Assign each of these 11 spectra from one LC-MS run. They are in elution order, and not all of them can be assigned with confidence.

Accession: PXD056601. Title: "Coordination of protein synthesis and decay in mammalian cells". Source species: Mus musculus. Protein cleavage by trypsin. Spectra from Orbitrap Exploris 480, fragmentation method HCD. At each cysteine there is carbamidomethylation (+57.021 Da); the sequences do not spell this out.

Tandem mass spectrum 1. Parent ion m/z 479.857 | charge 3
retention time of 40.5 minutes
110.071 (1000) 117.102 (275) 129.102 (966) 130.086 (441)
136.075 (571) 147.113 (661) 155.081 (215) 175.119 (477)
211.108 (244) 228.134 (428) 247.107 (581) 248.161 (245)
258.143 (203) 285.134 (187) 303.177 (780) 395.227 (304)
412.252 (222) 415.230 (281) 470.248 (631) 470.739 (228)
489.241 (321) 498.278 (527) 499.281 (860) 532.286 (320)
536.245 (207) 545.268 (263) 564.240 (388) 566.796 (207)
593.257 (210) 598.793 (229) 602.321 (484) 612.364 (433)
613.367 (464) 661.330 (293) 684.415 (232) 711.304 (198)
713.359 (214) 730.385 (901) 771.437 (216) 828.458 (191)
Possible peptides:
1. QYDEDGHGMEEK | probable
What each peak is: 110.071 imm H | 129.102 y1-H2O | 147.113 y1 | 136.075 imm Y | 130.086 y1-NH3 | 593.257 y5 | 536.245 y4 | 258.143 y2-H2O

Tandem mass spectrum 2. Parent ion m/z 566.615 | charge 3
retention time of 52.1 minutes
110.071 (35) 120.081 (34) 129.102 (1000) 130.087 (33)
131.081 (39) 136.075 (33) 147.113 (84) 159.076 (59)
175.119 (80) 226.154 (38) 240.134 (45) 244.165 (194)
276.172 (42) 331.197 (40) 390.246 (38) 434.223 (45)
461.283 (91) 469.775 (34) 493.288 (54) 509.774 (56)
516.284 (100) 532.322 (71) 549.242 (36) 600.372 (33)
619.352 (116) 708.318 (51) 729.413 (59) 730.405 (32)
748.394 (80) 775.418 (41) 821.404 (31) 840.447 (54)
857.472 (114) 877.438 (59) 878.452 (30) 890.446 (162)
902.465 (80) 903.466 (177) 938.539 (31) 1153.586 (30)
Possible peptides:
1. TGEEKYIEESAASKR | confident
What each peak is: 619.352 y6 | 461.283 y4 | 175.119 y1 | 748.394 y7 | 532.322 y5 | 877.438 y8 | 159.076 b2 | 708.318 b6 | 131.081 a2 | 390.246 y3 | 136.075 imm Y | 821.404 b7 | 1153.586 y10

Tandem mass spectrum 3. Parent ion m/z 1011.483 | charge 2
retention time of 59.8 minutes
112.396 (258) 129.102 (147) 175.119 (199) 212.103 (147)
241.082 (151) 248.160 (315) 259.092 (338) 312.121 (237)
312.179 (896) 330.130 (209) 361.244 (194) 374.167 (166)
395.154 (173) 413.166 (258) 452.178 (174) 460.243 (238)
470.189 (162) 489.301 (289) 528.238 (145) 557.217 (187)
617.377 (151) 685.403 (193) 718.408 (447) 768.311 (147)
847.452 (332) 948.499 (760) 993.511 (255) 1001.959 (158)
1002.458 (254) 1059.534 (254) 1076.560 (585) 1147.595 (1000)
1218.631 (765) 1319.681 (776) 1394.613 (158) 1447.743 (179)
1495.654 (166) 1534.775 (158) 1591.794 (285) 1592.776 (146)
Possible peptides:
1. EEATGSQTAAQTETQQLTK | confident
What each peak is: 1147.595 y10 | 1319.681 y12 | 1218.631 y11 | 948.499 y8 | 1076.560 y9 | 718.408 y6 | 259.092 b2 | 847.452 y7 | 248.160 y2 | 489.301 y4 | 1591.794 y15 | 413.166 b4-H2O | 1059.534 y9-NH3 | 312.121 b3-H2O | 330.130 b3 | 361.244 y3 | 557.217 b6-H2O | 1447.743 y13 | 374.167 int(TGSQ) | 470.189 b5-H2O | 1534.775 y14 | 241.082 b2-H2O | 129.102 y1-H2O

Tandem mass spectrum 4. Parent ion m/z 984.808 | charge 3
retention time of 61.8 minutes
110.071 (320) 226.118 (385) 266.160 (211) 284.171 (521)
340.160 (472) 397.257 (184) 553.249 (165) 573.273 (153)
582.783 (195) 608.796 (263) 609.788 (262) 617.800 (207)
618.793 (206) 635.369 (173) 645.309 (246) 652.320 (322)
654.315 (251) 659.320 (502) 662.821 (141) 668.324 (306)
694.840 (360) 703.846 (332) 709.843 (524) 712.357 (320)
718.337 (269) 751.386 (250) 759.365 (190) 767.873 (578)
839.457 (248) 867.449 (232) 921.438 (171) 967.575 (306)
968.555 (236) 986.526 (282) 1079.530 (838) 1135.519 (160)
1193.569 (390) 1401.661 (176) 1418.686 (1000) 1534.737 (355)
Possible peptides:
1. VPGNFHVSTHSATAQPQNPDMTHTIHK | probable
What each peak is: 1418.686 y12 | 1079.530 y9 | 767.873 b15 2+ | 709.843 y12 2+ | 284.171 y2 | 659.320 b13-H2O 2+ | 340.160 int(PQN) | 1193.569 y10 | 226.118 int(QP) | 694.840 b14-H2O 2+ | 1534.737 b15 | 703.846 b14 2+ | 652.320 b6 | 110.071 imm H | 668.324 b13 2+ | 608.796 b12-H2O 2+ | 751.386 b7 | 867.449 y7 | 266.160 y2-H2O | 617.800 b12 2+ | 759.365 b15-NH3 2+ | 397.257 y3 | 1401.661 y12-NH3 | 553.249 int(PGNFH) | 573.273 b11-H2O 2+

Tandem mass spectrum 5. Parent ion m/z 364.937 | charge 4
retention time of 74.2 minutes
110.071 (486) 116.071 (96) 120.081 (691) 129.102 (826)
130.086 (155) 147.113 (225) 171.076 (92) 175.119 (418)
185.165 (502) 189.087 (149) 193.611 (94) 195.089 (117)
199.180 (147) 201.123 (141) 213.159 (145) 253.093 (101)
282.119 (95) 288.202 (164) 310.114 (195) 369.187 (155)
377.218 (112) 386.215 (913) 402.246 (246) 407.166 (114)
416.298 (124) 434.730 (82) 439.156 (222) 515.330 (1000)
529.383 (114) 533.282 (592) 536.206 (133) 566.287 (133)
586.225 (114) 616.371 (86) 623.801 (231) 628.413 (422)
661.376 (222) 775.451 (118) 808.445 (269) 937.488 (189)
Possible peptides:
1. LPDGHEFKFPNR | confident
What each peak is: 386.215 y3 | 120.081 imm F | 533.282 y4 | 110.071 imm H | 175.119 y1 | 808.445 y6 | 623.801 y10 2+ | 439.156 int(DGHE) | 661.376 y5 | 310.114 int(DGH) | 937.488 y7 | 369.187 y3-NH3 | 536.206 int(PDGHE) | 566.287 y9 2+ | 195.089 int(GH) | 407.166 int(PDGH) | 193.611 y3 2+

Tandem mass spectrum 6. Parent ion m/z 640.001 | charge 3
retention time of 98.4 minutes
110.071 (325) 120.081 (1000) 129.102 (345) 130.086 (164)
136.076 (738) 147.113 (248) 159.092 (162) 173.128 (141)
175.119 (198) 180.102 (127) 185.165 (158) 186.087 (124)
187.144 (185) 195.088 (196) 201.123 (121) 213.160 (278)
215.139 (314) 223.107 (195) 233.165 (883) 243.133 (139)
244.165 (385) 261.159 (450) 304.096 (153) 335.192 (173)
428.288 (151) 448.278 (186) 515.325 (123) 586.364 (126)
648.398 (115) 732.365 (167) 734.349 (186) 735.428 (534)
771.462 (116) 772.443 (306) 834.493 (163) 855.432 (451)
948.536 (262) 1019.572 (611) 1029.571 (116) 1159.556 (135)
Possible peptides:
1. GHEDICSLLLQHSPALK | probable
What each peak is: 129.102 y1-H2O | 110.071 imm H | 147.113 y1 | 195.088 b2 | 130.086 y1-NH3 | 428.288 y4 | 515.325 y5
Further peaks fit a co-eluting peptide: FLANVSTVLTSK (2+, m/z 640.37): 261.159 b2 | 335.192 y3 | 448.278 y4 | 648.398 y6 | 735.428 y7 | 834.493 y8 | 948.536 y9 | 1019.572 y10

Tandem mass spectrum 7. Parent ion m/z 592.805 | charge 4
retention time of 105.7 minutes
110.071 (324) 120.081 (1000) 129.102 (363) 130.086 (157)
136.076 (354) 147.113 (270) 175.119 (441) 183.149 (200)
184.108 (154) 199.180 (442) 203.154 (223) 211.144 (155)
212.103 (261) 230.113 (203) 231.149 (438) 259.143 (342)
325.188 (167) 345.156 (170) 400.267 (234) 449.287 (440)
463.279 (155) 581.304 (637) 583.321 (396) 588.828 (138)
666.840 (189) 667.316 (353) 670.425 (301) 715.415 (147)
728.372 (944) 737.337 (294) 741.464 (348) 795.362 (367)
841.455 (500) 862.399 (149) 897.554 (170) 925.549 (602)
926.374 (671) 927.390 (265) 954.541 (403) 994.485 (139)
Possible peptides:
1. HVVLPVDDDSDLNVVASFDRR | possible
2. SLYKNVMLETFSNLFSVGYR | unlikely
What each peak is, assuming the first: 120.081 imm F | 175.119 y1 | 449.287 b4 | 110.071 imm H | 862.399 y15 2+ | 588.828 y10 2+

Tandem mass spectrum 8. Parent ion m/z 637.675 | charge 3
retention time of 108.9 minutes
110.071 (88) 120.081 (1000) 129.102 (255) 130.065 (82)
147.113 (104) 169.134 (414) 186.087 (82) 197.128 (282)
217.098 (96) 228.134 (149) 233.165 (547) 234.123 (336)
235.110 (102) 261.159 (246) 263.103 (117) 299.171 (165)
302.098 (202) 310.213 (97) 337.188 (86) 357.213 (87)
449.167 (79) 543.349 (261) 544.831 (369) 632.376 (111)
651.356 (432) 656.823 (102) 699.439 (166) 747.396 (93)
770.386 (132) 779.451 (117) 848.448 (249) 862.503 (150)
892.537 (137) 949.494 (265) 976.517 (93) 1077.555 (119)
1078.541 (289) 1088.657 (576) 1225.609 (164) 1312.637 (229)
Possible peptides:
1. NFDDAFLPVLKPHLER | probable
What each peak is: 120.081 imm F | 1088.657 y9 | 651.356 y5 | 544.831 y9 2+ | 234.123 a2 | 302.098 int(DDA) | 892.537 y7 | 779.451 y6 | 310.213 int(LPV) | 110.071 imm H | 449.167 int(FDDA)
Further peaks fit a co-eluting peptide: QGLLYGVPVSLK (2+, m/z 637.38): 147.113 y1 | 186.087 b2 | 299.171 b3 | 543.349 y5 | 699.439 y7 | 862.503 y8

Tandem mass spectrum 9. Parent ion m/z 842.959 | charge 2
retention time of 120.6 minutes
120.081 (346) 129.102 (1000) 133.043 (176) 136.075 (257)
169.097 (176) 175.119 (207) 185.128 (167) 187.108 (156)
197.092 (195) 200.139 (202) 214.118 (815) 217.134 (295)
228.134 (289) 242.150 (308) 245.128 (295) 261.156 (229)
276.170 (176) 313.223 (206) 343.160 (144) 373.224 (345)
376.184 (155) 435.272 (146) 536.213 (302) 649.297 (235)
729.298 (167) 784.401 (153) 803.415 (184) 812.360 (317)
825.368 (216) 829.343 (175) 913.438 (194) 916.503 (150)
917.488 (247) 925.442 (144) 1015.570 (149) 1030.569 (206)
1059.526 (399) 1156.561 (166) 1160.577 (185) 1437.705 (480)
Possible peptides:
1. LAGVALTPADWQMIAK | probable
What each peak is: 129.102 y1-H2O | 1059.526 y9 | 242.150 b3 | 313.223 y3-H2O | 200.139 y2-H2O | 1160.577 y10 | 185.128 b2
Further peaks fit a co-eluting peptide: VNIDFEPFKPINTSLYLCDNK (3+, m/z 843.09): 214.118 b2 | 261.156 y2 | 376.184 y3 | 536.213 y4 | 649.297 y5 | 812.360 y6 | 925.442 y7 | 1437.705 y12

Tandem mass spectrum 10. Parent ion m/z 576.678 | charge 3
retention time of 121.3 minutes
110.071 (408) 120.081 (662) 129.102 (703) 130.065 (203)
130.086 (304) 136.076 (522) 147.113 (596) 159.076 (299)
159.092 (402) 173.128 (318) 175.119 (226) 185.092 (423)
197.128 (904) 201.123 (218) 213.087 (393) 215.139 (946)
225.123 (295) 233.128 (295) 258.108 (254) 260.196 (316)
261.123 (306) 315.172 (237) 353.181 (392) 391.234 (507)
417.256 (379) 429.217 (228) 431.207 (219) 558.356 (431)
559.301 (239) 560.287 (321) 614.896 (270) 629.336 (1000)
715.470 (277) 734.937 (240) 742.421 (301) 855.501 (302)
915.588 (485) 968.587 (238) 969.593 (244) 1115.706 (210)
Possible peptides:
1. ELQELSLSIKDLVLK | probable
What each peak is: 215.139 a2 | 129.102 y1-H2O | 147.113 y1 | 915.588 y8 | 558.356 y10 2+ | 353.181 b3-H2O | 260.196 y2 | 130.086 y1-NH3 | 225.123 b2-H2O | 715.470 y6 | 614.896 y11 2+ | 734.937 y13-NH3 2+ | 1115.706 y10

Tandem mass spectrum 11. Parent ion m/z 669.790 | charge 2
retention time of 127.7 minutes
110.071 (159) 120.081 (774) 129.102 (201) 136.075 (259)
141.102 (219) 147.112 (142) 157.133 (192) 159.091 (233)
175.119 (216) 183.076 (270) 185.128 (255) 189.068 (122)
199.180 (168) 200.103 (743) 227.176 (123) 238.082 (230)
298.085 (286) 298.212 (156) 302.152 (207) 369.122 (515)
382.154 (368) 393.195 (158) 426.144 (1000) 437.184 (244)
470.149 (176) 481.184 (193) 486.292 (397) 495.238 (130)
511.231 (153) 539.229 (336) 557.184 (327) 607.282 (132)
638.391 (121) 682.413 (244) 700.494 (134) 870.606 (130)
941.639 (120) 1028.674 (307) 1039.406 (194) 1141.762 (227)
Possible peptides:
1. LWDWDMWMR | probable
What each peak is: 159.091 imm W | 175.119 y1 | 1039.406 y7